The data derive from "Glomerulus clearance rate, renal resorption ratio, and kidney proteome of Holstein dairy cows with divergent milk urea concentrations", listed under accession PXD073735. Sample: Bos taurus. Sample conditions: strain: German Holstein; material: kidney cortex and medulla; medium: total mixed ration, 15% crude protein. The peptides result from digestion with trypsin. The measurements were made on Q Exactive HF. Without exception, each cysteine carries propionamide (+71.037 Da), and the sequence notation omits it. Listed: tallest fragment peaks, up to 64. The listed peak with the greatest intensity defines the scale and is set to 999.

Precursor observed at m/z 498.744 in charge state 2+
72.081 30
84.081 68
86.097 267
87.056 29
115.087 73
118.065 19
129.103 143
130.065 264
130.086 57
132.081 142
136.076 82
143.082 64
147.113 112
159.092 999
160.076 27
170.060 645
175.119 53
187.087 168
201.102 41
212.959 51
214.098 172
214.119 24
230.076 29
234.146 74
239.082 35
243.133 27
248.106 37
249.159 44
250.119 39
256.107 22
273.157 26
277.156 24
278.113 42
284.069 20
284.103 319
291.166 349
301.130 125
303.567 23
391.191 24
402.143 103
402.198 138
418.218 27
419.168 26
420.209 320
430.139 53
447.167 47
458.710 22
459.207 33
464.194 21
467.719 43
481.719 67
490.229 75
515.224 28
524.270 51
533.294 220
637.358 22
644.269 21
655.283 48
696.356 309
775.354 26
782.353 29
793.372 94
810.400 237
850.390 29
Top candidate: WNYIEGSK
Chance of being right: 99%
Alternatives: none
Formula: C46H65N11O14 | Matched intensity: 62% | Bonds covered: 7 of 7 | Taxon: Bos taurus | Observed mass: 995.473 Da | Order not fixed by the main ion series: none
Peak labels: 84.081 [K-NH3 immonium], 86.097 [L/I immonium], 87.056 [N immonium], 129.103 [y1-H2O], 130.086 [y1-NH3], 136.076 [Y immonium], 147.113 [y1], 159.092 [W immonium], 234.146 [y2], 243.133 [int(IE)], 249.159 [int(YI-CO)], 250.119 [int(NY-CO)], 273.157 [y3-H2O], 277.156 [int(YI)], 278.113 [int(NY)], 284.103 [b2-NH3], 291.166 [y3], 301.130 [b2], 402.198 [y4-H2O], 420.209 [y4], 447.167 [b3-NH3], 464.194 [b3], 490.229 [precursor-NH3^2], 533.294 [y5], 696.356 [y6], 793.372 [y7-NH3], 810.400 [y7]